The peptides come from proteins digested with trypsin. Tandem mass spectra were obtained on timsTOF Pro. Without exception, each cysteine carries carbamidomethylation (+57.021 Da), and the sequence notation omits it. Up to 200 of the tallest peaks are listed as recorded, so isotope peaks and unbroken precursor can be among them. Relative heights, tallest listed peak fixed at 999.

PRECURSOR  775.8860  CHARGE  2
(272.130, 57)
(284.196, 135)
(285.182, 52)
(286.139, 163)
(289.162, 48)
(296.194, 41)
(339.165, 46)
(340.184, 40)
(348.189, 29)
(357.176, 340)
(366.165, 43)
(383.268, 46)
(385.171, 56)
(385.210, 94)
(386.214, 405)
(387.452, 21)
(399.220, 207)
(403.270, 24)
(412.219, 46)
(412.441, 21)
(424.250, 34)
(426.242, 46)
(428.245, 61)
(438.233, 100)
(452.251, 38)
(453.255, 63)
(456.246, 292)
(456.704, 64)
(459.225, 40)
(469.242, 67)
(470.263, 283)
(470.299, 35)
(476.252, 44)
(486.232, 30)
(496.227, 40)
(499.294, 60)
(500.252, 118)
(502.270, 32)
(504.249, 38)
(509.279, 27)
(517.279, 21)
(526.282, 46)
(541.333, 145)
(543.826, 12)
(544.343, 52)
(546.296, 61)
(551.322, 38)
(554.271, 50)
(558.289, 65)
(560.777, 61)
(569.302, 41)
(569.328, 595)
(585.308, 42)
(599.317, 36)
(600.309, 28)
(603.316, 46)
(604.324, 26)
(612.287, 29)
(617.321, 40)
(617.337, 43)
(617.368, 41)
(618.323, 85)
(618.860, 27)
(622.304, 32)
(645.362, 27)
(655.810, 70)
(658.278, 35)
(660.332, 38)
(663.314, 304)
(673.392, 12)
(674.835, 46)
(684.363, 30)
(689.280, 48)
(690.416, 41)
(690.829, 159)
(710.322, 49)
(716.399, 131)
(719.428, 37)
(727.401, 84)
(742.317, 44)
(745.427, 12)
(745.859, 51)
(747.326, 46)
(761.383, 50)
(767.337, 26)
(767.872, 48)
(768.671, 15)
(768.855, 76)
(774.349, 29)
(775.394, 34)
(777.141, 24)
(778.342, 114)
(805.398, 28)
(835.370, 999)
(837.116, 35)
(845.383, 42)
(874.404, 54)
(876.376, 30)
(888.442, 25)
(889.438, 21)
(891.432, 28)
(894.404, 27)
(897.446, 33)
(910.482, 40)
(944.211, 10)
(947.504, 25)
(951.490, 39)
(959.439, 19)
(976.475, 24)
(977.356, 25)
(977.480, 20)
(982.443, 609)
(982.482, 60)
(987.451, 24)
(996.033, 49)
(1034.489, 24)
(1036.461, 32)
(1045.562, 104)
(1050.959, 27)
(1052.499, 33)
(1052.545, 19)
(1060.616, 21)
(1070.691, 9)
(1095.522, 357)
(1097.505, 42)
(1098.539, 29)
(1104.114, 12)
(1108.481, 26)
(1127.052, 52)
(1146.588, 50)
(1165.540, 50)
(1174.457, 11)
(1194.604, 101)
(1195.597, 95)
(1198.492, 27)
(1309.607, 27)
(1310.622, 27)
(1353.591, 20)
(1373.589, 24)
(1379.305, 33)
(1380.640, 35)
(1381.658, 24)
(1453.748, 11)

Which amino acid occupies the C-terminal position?
Arginine, R.

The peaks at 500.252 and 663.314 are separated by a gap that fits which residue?
Gap 163.062: tyrosine (Y), residue mass 163.063.

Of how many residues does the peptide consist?
Residue count: 15.

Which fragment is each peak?
289.162 → y3+
386.214 → y4+
500.252 → y5+
663.314 → y6+
778.342 → y7+
835.370 → y8+
982.443 → y9+
1095.522 → y10+
1194.604 → y11+
1309.607 → y12+
1380.640 → y13+
690.829 → y13++
357.176 → b4+
456.246 → b5+
569.328 → b6+
716.399 → b7+
888.442 → b9+
1165.540 → b11+
272.130 → y3-NH3+
339.165 → b4-H2O+
438.233 → b5-H2O+
551.322 → b6-H2O+
541.333 → a6+
286.139 → internal VAD
385.210 → internal VADV
399.220 → internal ADVL
889.438 → b9+ isotope
1195.597 → y11+ isotope
1310.622 → y12+ isotope

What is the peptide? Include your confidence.
AVADVLFGDYNPGGR - 98%

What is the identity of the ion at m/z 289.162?
The ion at m/z 289.162 is y3+, corresponding to the last 3 residues (GGR), charge 1+.

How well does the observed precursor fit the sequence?
From the calculated m/z, 775.8835, an error of +3.2 ppm follows.

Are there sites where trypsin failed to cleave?
Count: 0.